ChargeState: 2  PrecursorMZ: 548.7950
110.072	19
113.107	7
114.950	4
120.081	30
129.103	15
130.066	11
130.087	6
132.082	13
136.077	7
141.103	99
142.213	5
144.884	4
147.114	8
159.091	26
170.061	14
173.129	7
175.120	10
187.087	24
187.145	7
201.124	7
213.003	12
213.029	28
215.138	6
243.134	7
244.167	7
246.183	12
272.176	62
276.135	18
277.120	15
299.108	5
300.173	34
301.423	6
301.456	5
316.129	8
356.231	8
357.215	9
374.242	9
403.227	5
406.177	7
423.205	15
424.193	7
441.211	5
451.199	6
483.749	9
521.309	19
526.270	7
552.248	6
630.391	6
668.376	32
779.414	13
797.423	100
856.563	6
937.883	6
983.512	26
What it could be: {"LWEFFQVK": 0.99}
Theoretical neutral mass: 1095.5753 Da | Backbone bonds with an ion: 7 of 7 | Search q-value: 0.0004 | Protein match: Glycogen debranching enzyme isoform X2 (agla, A0AC58H2E3) | Residues: 298-305 | Neutral mass: 1095.575 Da | Stretches of unproven order: none
Identified fragments: 120.081 = imm. F, 129.103 = y1-H2O, 130.087 = y1-NH3, 147.114 = y1, 159.091 = imm. W, 246.183 = y2, 272.176 = a2, 276.135 = int. FQ, 277.120 = int. EF, 300.173 = b2, 316.129 = int. WE, 356.231 = y3-H2O, 357.215 = y3-NH3, 374.242 = y3, 406.177 = int. EFF-H2O, 423.205 = int. FFQ, 424.193 = int. EFF, 521.309 = y4, 552.248 = int. EFFQ, 668.376 = y5, 779.414 = y6-H2O, 797.423 = y6, 983.512 = y7

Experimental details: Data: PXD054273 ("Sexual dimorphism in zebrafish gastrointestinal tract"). Taxonomy: Danio rerio. The sample: material: gastrointestinal tract. Cleaved with trypsin. MS instrument: Q Exactive HF | fragmentation: HCD.